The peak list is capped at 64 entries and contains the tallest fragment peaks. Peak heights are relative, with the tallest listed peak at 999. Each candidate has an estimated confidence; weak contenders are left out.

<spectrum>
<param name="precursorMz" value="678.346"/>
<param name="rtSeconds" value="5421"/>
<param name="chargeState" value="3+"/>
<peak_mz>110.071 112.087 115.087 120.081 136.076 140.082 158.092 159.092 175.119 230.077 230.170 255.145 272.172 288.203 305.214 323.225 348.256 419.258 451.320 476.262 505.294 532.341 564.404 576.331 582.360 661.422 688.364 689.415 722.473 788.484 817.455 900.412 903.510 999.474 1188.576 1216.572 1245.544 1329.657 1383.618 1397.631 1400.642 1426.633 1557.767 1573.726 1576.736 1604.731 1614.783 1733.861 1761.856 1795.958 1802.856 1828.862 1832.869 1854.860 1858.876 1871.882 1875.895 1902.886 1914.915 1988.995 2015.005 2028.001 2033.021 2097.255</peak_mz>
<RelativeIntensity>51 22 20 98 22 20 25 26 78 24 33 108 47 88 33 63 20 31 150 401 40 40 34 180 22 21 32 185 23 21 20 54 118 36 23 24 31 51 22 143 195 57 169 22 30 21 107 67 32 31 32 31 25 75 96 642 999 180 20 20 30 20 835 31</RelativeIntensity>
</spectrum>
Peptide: [+304.2071]-EAALVDMVN[-17.0265]DGVEDLR
P(correct): 0.70
Precursor neutral mass: 2032.016 Da
Fragment ions: 112.087 immonium R-NH3; 158.092 y1-NH3; 175.119 y1; 288.203 y2; 305.214 whole tag; 505.294 b2; 576.331 b3; 661.422 a4; 688.364 y6; 689.415 b4; 788.484 b5; 900.412 y8; 903.510 b6; 999.474 y9; 1245.544 y11; 2033.021 parent

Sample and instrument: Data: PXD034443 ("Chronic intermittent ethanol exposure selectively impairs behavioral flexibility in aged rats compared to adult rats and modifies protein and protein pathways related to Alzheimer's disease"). Biological source: Rattus norvegicus. Recorded for this sample: material: hippocampus; time: aged (70 weeks old at start); tmt mix: ethanol gavage and water gavage rats; fraction: 12. For digestion, trypsin was used. Mass spectrometer used: Q Exactive HF.